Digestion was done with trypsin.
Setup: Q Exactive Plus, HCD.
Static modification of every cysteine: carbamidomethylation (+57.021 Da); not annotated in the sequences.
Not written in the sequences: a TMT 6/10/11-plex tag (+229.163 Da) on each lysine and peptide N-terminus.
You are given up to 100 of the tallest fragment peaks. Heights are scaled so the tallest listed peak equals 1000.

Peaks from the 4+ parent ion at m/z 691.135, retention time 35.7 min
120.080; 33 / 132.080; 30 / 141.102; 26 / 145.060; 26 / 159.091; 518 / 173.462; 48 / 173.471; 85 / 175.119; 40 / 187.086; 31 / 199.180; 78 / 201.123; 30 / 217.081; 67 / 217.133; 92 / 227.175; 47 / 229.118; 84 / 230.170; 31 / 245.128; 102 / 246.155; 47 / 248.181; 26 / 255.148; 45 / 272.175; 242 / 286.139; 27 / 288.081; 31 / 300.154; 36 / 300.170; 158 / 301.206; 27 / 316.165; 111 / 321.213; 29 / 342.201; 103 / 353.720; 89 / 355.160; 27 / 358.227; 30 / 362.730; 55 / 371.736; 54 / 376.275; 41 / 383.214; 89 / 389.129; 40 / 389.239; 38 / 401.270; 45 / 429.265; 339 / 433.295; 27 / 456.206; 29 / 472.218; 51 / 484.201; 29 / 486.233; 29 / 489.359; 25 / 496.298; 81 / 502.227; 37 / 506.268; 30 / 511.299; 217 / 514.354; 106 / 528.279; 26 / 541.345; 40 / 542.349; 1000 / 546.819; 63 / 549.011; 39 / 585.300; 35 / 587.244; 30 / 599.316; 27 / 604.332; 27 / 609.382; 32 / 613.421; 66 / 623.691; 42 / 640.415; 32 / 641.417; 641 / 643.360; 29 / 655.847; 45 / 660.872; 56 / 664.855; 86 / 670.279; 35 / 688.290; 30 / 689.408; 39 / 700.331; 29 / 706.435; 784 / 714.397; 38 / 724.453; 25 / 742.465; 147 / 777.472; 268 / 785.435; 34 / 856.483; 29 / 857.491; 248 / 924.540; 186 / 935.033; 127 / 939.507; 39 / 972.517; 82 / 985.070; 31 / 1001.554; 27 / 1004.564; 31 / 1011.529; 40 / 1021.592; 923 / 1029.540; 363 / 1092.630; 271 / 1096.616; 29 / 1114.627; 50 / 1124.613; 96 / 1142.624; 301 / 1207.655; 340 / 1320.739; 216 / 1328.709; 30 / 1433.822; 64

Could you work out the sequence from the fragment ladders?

Precursor neutral mass is 2760.511 Da (m/z 691.135, charge state 4+).

y series | from C-terminus | start H2O + H+ (19.018):
y1 175.119: +156.101 = R
y2 246.155: +71.036 = A
y3 383.214: +137.059 = H
y4 496.298: +113.084 = L/I
y5 609.382: +113.084 = L/I
y6 706.435: +97.053 = P
y7 777.472: +71.037 = A
y8 924.540: +147.068 = F
y9 1021.592: +97.052 = P
y10 1092.630: +71.038 = A
y11 1207.655: +115.025 = D
y12 1320.739: +113.084 = L/I
y13 1433.822: +113.083 = L/I
From the last y ion up to MH+: 1327.70 = an unresolved gap

In the b series, reading runs from the N-terminus and begins at a proton (1.007):
b1 301.206: +300.199 = A with the terminal +229.16
b2 358.227: +57.021 = G
b3 429.265: +71.038 = A
b4 542.349: +113.084 = L/I
b5 641.417: +99.068 = V
b6 742.465: +101.048 = T
b7 857.491: +115.026 = D
b8 972.517: +115.026 = a gap consistent with D
b9 1029.540: +57.023 = G
b10 1142.624: +113.084 = L/I
b11 1328.709: +186.085 = W

The steps fix AGALVTD[115.026]GLWLLDAPFAPLLHAR, where a mass stands for residues that they leave open. Read L as L or I.

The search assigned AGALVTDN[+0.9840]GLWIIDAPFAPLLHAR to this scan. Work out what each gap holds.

N[+0.9840] accounts for the 115.026 gap (calc. 115.027).
Whole peptide: calculated 2760.517 Da, measured 2760.511.

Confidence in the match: 99%
Peak assignments:
* 542.349 = b4
* 1021.592 = y9
* 706.435 = y6
* 641.417 = b5
* 159.091 = immonium W
* 1029.540 = b9
* 1207.655 = y11
* 429.265 = b3
* 1142.624 = b10
* 1092.630 = y10
* 777.472 = y7
* 857.491 = b7
* 272.175 = internal-LW-CO
* 511.299 = y9++
* 1320.739 = y12
* 924.540 = y8
* 300.170 = internal-LW
* 742.465 = b6
* 316.165 = internal-APF
* 514.354 = a4
* 342.201 = internal-IID
* 245.128 = internal-PF
* 1124.613 = b10-H2O
* 217.133 = internal-PF-CO
* 383.214 = y3
* 353.720 = y6++
* 229.118 = internal-ID
* 972.517 = b8
* 496.298 = y4
* 199.180 = internal-II-CO
* 217.081 = internal-TD
* 613.421 = a5
* 1433.822 = y13
* 546.819 = y10++
* 660.872 = y12++
* 472.218 = internal-N[+0.9840]GLW
* 1114.627 = a10
* 227.175 = internal-II
* 246.155 = y2
* 401.270 = a3
* 175.119 = y1
* 1011.529 = b9-H2O
* 389.129 = internal-TDN[+0.9840]G
* 689.408 = y6-NH3
* 389.239 = y7++
* 300.154 = internal-IDA
* 120.080 = immonium F
* 609.382 = y5
* 288.081 = internal-DN[+0.9840]G
* 1004.564 = y9-NH3
* 230.170 = whole tag
* 1328.709 = b11
* 201.123 = internal-VT
* 358.227 = b2
* 604.332 = y11++
* 286.139 = internal-N[+0.9840]GL
* 301.206 = b1
* 528.279 = internal-WIID
* 724.453 = b6-H2O